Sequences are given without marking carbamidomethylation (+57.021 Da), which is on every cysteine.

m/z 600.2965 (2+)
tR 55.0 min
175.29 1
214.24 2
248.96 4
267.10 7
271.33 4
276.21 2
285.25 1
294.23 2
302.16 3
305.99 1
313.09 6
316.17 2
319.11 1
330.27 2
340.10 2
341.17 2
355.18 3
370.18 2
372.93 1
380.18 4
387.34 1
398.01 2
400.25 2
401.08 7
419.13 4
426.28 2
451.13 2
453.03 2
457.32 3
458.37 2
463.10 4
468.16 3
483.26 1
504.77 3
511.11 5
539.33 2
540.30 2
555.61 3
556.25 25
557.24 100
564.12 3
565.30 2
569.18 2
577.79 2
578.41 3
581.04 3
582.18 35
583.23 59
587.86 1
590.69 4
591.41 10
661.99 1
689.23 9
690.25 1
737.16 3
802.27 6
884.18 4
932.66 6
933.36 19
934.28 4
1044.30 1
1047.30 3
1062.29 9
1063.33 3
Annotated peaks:
* 463.10 = y3
* 689.23 = y5
* 802.27 = y6
* 933.36 = y7
* 1062.29 = y8
* 267.10 = b2
* 398.01 = b3
* 511.11 = b4
* 737.16 = b6
* 884.18 = b7
* 1047.30 = b8
* 248.96 = b2-H2O
* 591.41 = precursor-H2O^2
* 690.25 = y5 isotope
* 934.28 = y7 isotope
* 1063.33 = y8 isotope
Candidates, best first:
1. HEMLPEFYK[Label:13C(6)] - 0.99
Modifications: a heavy SILAC label on K9; Mass error: -0.3 ppm; Share of listed intensity explained: 22%; Bond coverage: 7 of 8; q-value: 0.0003; Protein: Cullin-associated NEDD8-dissociated protein 1 (Cand1, Q6ZQ38); Measured neutral mass: 1198.578 Da; Order taken from the database: P5-E6

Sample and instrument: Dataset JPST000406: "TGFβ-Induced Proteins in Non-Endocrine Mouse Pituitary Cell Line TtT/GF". This sample is of Mus musculus origin. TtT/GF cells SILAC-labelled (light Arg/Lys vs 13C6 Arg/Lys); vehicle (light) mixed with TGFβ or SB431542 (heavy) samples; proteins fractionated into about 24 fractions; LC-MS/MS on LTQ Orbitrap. Recorded for this sample: strain: TtT/GF; material: cultured cells; silac mix: vehicle (light) and TGFβ (heavy); fraction: fraction 6. The proteins were cleaved with trypsin. Spectra from LTQ Orbitrap. Expect fragment mass errors of up to 0.5 m/z.